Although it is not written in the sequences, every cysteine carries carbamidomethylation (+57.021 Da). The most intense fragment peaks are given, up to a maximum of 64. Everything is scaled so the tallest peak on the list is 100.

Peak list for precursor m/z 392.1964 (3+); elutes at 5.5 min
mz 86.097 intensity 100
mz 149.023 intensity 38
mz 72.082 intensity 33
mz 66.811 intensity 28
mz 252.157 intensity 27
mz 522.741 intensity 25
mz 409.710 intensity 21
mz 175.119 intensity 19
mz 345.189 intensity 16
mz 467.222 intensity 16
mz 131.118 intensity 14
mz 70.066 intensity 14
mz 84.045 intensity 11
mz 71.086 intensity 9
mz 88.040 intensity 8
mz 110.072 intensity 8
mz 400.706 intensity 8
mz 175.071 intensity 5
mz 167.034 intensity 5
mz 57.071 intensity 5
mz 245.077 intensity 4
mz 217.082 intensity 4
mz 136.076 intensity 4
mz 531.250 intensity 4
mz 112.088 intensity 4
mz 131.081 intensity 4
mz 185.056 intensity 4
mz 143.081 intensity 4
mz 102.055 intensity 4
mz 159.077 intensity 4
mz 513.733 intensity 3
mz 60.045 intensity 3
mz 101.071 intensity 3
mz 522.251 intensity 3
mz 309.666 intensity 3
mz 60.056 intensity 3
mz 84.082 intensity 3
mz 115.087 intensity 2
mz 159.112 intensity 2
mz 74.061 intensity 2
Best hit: LQDEADTARR (90%)
Modified residues: none; Monoisotopic mass: 1173.5738 Da; Precursor mass error: -5.5 ppm; Source protein: Uncharacterized protein (MXAN_1263, Q1DCV3); Protein positions: 128-137; Precursor neutral mass: 1173.567 Da; Order not shown by the fragments: T7-R9
Peak annotations: Imm-T = 74.061 | Imm-E-H2O = 84.045 | Imm-L/I = 86.097 | Imm-D = 88.040 | Imm-Q = 101.071 | Imm-E = 102.055 | Imm-R-NH3 = 112.088 | y1+ = 175.119 | internal DT = 217.082 | internal DE = 245.077 | y4++ = 252.157 | y5++ = 309.666 | y6++ = 345.189 | y7-H2O++ = 400.706 | y7++ = 409.710 | y8++ = 467.222 | y9-H2O++ = 522.251 | y9-NH3++ = 522.741 | y9++ = 531.250

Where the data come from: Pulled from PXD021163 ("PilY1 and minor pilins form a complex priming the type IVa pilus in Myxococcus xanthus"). Sample species: Myxococcus xanthus DK 1622. The sample: strain: DK1622 derivative. The protease used was trypsin. Mass spectrometer: Q Exactive.